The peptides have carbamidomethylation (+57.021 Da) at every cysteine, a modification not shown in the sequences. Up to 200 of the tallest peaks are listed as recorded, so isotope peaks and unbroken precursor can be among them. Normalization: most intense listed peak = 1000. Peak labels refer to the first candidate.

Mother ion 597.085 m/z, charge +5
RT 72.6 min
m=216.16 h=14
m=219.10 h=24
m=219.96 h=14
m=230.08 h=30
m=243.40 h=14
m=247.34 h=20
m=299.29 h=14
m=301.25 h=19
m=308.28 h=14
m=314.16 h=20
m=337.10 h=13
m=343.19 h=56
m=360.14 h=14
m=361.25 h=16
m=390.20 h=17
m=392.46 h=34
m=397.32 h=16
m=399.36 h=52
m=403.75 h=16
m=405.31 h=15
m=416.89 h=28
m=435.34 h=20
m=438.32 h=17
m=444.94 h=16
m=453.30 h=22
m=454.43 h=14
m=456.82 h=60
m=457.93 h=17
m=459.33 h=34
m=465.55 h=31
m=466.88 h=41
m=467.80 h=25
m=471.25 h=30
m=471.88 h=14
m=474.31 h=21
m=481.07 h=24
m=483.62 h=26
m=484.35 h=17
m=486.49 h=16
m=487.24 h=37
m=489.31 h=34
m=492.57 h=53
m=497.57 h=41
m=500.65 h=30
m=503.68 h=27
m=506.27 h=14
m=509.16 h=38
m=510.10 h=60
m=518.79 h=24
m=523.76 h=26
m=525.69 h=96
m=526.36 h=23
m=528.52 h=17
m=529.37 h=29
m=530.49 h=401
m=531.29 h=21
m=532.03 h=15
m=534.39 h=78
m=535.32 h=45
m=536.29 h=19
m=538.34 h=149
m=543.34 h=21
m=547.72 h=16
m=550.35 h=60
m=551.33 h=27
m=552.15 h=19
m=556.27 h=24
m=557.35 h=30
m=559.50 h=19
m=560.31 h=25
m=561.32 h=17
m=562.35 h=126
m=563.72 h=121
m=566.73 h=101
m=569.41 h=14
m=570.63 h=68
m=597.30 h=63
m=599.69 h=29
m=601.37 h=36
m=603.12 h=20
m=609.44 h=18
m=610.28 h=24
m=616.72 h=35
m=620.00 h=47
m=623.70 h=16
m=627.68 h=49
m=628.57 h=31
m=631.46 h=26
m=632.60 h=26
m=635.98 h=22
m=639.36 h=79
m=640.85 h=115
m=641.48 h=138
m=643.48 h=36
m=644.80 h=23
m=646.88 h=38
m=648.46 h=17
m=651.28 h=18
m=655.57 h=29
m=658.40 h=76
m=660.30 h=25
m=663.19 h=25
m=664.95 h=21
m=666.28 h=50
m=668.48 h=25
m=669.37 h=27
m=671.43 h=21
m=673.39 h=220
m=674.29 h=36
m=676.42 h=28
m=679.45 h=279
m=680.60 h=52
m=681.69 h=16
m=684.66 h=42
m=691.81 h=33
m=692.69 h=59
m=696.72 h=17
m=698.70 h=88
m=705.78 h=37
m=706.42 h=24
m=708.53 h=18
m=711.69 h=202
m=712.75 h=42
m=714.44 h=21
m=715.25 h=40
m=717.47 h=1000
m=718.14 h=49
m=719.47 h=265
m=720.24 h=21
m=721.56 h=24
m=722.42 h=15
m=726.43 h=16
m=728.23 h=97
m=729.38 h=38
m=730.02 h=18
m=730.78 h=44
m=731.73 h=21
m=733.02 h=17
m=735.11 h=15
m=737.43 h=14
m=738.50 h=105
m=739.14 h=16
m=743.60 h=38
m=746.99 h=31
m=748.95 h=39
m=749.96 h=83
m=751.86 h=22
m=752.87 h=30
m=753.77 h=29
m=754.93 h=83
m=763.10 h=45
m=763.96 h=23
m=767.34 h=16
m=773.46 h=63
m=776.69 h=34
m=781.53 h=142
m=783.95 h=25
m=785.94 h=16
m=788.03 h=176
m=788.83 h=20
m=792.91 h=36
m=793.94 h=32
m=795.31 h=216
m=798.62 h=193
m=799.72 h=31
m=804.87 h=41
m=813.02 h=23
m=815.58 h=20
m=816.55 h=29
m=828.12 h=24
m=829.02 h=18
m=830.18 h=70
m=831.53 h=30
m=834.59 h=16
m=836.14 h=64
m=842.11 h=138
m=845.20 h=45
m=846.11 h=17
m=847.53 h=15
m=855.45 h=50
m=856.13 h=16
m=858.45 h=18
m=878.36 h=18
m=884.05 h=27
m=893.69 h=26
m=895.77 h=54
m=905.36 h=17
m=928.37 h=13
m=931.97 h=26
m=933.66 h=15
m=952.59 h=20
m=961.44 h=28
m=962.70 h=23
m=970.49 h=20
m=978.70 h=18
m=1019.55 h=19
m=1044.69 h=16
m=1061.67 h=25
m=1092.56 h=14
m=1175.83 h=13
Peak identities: 738.50 (y11^2) | 788.03 (y12^2 +V) | 525.69 (y12^3) | 563.72 (y13^3 +N) | 679.45 (y16^3 +DMT) | 717.47 (y17^3 +N) | 719.47 (b6) | 842.11 (y20^3 or b21^3)
Match: FVVLEMINDMTNVEDEHLQHQFHR [98%]
Mods: none | Intensity explained: 23% | Cleavages seen: 6 of 23 | Order taken from the database: F1-M6, D9-T11, E14-R24

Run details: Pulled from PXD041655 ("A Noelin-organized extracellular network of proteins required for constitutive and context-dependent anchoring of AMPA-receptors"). The study covers Mus musculus and Rattus norvegicus. Experimental condition: method: Orbitrap Elite, nanoLC-MS/MS, CID top-10, positive; genotype: Noelin-1/2/3 triple knockout; treatment: affinity purification with anti-GluA1-4 antibody mix. Digestion of the proteins employed trypsin. Fragmented using CID. Fragment masses are of low resolution, good to about 0.5 m/z.